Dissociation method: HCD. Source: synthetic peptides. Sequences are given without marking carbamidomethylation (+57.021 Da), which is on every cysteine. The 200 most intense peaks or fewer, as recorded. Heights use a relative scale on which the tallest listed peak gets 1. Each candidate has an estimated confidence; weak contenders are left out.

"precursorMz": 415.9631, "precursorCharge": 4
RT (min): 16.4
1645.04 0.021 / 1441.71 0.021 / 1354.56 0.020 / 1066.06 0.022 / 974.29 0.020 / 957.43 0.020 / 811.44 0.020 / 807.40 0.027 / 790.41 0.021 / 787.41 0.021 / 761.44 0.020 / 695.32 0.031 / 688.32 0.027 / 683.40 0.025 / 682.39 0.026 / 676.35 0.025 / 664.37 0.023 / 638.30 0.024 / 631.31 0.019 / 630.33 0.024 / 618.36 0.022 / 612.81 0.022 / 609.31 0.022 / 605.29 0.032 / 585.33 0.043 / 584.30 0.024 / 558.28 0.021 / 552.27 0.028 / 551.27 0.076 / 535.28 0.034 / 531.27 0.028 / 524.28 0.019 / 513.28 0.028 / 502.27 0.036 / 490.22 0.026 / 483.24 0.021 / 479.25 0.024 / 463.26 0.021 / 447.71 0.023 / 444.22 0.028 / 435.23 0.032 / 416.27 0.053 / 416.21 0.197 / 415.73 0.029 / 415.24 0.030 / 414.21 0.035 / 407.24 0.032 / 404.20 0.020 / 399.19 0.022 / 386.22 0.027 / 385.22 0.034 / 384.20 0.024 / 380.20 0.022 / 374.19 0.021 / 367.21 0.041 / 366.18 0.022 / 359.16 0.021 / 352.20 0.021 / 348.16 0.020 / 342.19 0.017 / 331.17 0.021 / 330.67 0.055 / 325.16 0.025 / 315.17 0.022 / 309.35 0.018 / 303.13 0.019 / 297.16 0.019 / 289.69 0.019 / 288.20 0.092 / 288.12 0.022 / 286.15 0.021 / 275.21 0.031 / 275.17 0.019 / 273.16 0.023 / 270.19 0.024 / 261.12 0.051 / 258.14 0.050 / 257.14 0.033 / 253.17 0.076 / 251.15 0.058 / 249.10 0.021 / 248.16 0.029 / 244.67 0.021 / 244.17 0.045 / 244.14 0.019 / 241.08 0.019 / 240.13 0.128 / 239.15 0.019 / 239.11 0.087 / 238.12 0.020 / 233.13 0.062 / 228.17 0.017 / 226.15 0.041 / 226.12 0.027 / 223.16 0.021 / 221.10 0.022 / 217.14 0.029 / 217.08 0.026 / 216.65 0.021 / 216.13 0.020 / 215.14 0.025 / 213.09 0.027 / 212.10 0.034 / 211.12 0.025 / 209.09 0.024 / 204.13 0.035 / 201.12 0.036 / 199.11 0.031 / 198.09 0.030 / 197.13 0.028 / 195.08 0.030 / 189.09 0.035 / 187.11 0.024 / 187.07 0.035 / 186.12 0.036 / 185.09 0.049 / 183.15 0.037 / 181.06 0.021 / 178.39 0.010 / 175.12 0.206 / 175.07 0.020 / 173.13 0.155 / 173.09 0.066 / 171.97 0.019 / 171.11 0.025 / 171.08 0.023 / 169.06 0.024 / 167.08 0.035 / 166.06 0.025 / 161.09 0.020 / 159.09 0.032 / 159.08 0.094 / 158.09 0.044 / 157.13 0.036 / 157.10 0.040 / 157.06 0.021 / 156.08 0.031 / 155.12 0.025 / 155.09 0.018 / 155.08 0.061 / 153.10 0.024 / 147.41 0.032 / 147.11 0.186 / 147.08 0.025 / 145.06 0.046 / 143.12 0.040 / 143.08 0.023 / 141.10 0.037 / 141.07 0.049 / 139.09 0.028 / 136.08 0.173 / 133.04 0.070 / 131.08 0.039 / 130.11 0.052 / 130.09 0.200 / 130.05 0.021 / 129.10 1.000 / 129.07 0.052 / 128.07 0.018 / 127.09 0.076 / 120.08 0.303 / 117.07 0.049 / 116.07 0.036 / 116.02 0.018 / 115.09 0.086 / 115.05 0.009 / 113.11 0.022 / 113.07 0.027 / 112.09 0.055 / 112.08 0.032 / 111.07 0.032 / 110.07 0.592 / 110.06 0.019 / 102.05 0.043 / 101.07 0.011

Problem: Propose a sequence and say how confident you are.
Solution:
- GSGEARHHFPSLHTK 0.99

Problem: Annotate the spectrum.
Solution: y1 = 147.11; y2 = 248.16; y3 = 385.22; y5 = 585.33; y6 = 682.39; y10 2+ = 630.33; y14 3+ = 535.28; b2 = 145.06; b7 = 695.32; b7 2+ = 348.16; b9 2+ = 490.22; y1-H2O = 129.10; y1-NH3 = 130.09; y2-NH3 2+ = 116.07; y3-H2O = 367.21; y6-H2O = 664.37; y7-H2O = 811.44; a2 = 117.07; internal LHT = 352.20; internal GEAR = 414.21; imm(E) = 102.05; imm(H) = 110.07; imm(R-NH3) = 112.09; imm(F) = 120.08; imm(H) iso1 = 111.07; y1-H2O iso1 = 130.11

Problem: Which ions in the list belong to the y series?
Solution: y1, y2, y3, y5, y6, y10 and y14.

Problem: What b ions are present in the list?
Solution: b2, b7 and b9.

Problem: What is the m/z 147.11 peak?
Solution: The ion y1 gives the peak at m/z 147.11; it corresponds to the last residue (K), charge 1+.